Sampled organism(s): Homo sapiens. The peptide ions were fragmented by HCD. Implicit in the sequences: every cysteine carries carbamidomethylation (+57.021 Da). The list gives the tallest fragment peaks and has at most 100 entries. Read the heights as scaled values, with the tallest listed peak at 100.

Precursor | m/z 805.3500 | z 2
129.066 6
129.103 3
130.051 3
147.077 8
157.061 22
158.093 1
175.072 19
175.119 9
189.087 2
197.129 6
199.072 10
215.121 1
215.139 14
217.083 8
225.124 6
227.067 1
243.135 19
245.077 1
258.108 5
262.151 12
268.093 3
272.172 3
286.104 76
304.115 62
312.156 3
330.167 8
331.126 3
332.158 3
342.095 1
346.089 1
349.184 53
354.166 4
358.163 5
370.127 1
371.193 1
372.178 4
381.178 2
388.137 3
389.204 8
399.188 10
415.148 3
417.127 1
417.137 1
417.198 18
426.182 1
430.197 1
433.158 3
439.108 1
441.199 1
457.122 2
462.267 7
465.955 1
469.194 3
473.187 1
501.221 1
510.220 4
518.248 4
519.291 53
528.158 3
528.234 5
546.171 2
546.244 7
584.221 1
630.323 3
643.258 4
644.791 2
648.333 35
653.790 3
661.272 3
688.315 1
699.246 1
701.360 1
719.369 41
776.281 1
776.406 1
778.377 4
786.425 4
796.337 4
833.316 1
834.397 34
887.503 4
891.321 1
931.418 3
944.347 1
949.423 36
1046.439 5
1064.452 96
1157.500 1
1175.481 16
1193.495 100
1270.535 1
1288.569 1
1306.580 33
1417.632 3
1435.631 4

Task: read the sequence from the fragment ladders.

Neutral precursor mass: 1608.685 Da, from m/z 805.3500 at charge 2+.

y ions, from the C-terminus, starting at water plus a proton (19.018):
y1 175.119: +156.101 = R
y2 262.151: +87.032 = S
y3 349.184: +87.033 = S
y4 462.267: +113.083 = L/I
y5 519.291: +57.024 = G
y6 648.333: +129.042 = E
y7 719.369: +71.036 = A
y8 834.397: +115.028 = D
y9 949.423: +115.026 = D
y10 1064.452: +115.029 = D
y11 1193.495: +129.043 = E
y12 1306.580: +113.085 = L/I
y13 1435.631: +129.051 = E
The gap from the last y ion to the whole peptide (MH+) is 174.06, which corresponds to maybe S + S

b series, N-terminal end first, starting from the mass of a proton (1.007):
b2 175.072: +174.065 = maybe S + S
b3 304.115: +129.043 = E
b4 417.198: +113.083 = L/I
b5 546.244: +129.046 = E
b6 661.272: +115.028 = D
b8 891.321: +230.049 = maybe D + D

From these steps alone: [174.065 Da]ELEDDDAEGLSSR. Each L may be isoleucine.

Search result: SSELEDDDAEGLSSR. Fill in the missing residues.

174.065 Da is SS, whose residues add up to 174.064.
The peptide's calculated mass is 1608.675 Da.

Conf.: confident, 99%
Peak labels: 1193.495: y11 | 1064.452: y10 | 286.104: b3-H2O | 304.115: b3 | 519.291: y5 | 349.184: y3 | 719.369: y7 | 949.423: y9 | 648.333: y6 | 834.397: y8 | 1306.580: y12 | 157.061: b2-H2O | 243.135: internal-EL | 175.072: b2 | 417.198: b4 | 1175.481: y11-H2O | 215.139: internal-EL-CO | 262.151: y2 | 399.188: b4-H2O | 199.072: internal-SE-H2O | 175.119: y1 | 330.167: internal-SEL | 147.077: a2 | 389.204: a4 | 217.083: internal-SE | 462.267: y4 | 546.244: b5 | 225.124: internal-EL-H2O | 528.234: b5-H2O | 1046.439: y10-H2O | 258.108: internal-AEG | 358.163: internal-LED | 1435.631: y13 | 354.166: internal-ELE-H2O | 372.178: internal-ELE | 796.337: parent-H2O^2+ | 518.248: a5 | 643.258: b6-H2O | 653.790: y12^2+ | 661.272: b6 | 630.323: y6-H2O | 332.158: y3-NH3 | 312.156: internal-SEL-H2O | 931.418: y9-H2O | 644.791: y12-H2O^2+ | 189.087: internal-SE-CO | 473.187: internal-LEDD | 245.077: internal-ED | 371.193: internal-AEGL | 227.067: internal-ED-H2O | 1288.569: y12-H2O | 701.360: y7-H2O | 417.127: internal-DDDA | 944.347: b9-H2O | 158.093: y1-NH3 | 346.089: internal-DDD | 891.321: b8